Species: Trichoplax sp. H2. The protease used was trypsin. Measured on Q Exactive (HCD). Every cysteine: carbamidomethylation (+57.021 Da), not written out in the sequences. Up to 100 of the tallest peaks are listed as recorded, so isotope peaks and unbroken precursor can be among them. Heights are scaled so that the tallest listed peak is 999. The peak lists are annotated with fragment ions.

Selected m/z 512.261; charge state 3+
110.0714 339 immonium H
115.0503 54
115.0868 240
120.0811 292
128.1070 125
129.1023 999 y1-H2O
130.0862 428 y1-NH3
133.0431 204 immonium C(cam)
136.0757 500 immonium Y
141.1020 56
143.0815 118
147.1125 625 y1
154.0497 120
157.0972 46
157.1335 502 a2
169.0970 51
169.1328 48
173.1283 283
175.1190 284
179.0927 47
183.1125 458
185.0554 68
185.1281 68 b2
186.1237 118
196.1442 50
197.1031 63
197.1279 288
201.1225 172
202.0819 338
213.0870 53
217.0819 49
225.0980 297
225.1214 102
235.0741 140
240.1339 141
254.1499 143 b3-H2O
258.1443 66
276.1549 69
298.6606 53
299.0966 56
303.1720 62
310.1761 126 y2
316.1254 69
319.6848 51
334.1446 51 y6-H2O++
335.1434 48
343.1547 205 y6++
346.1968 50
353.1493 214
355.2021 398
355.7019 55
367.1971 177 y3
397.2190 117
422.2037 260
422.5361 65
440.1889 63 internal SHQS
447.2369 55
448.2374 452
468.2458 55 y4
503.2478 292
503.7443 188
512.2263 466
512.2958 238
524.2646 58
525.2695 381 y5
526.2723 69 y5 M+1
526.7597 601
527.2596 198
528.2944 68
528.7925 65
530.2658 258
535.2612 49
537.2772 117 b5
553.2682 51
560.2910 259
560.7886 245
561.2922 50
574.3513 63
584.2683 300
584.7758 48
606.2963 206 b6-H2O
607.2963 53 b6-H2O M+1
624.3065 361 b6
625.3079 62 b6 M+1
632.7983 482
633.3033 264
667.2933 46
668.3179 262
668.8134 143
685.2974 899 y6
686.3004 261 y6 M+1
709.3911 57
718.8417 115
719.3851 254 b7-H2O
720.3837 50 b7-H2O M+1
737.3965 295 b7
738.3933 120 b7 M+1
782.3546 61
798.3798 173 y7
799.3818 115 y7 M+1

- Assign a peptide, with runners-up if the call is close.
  {"ALSHQSLICGTGYK": 0.99}

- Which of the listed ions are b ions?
  b2, b5, b6 and b7.

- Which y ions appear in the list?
  y1, y2, y3, y4, y5, y6 and y7.

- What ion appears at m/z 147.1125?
  Peak m/z 147.1125 -> y1: the last residue (K), charge 1+.